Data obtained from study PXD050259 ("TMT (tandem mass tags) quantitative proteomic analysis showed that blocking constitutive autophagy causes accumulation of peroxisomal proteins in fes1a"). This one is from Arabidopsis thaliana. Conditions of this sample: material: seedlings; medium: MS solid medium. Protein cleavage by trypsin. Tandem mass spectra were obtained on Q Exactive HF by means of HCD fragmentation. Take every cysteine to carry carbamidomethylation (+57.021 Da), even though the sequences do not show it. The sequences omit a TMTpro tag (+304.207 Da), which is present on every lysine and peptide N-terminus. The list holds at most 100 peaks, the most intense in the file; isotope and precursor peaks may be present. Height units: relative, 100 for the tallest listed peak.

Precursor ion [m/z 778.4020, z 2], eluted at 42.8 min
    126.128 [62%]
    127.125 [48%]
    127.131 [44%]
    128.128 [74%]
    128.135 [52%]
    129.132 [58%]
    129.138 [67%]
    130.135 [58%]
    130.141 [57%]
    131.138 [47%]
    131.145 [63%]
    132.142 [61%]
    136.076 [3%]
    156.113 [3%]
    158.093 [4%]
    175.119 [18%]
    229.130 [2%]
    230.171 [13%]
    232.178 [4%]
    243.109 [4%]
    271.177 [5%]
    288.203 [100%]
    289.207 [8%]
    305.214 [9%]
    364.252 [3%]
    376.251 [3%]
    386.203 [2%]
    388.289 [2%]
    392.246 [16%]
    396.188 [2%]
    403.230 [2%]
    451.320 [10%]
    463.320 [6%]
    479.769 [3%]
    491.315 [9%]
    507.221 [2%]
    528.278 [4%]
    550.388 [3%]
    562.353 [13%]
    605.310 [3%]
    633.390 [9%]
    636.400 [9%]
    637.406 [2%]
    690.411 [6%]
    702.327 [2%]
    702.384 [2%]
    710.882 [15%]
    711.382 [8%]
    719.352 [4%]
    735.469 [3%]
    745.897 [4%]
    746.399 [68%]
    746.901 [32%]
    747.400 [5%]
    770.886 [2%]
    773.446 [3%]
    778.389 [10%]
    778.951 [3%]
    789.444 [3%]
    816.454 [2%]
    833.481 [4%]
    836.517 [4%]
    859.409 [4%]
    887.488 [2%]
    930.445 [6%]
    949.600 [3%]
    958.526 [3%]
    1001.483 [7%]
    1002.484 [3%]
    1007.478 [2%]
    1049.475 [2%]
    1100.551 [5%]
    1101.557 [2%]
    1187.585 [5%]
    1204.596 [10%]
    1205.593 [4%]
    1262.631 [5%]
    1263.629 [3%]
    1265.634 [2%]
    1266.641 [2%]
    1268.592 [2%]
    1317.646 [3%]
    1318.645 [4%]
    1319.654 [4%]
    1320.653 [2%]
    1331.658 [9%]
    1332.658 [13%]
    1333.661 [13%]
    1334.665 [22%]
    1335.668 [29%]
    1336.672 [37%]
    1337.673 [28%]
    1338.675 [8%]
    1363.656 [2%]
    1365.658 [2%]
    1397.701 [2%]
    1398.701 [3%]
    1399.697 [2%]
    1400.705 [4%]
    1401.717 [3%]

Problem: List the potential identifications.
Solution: {"SVAAGM(ox)NAMDLR": "99%"}

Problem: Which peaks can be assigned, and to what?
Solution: 126.13 tag reporter, 127.13 tag reporter, 127.13 tag reporter, 128.13 tag reporter, 128.14 tag reporter, 129.13 tag reporter, 129.14 tag reporter, 130.14 tag reporter, 130.14 tag reporter, 131.14 tag reporter, 131.15 tag reporter, 132.14 tag reporter, 158.09 y1-NH3, 175.12 y1, 271.18 y2-NH3, 288.20 y2, 289.21 y2 isotope, 305.21 tag ion, 364.25 a1, 386.20 y3-NH3, 392.25 b1, 403.23 y3, 463.32 a2, 491.32 b2, 562.35 b3, 605.31 y5, 633.39 b4, 690.41 b5, 702.33 y6-NH3, 719.35 y6, 746.40 precursor-CH4SO++, 746.90 precursor-CH4SO++ isotope, 747.40 precursor-CH4SO++ 2nd isotope, 773.45 b6-CH4SO, 859.41 y8-CH4SO, 887.49 b7-CH4SO, 930.45 y9-CH4SO, 958.53 b8-CH4SO, 1001.48 y10-CH4SO, 1002.48 y10-CH4SO isotope, 1100.55 y11-CH4SO, 1101.56 y11-CH4SO isotope, 1204.60 b10-CH4SO, 1205.59 b10-CH4SO isotope, 1268.59 b10, 1363.66 b11-H2O

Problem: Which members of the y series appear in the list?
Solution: y1, y2, y3, y5 and y6.

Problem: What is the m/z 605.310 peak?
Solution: Assignment for m/z 605.310: y5, i.e. the last 5 residues (AMDLR), charge 1+.

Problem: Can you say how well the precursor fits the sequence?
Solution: Calc. m/z 778.3982, error +4.9 ppm.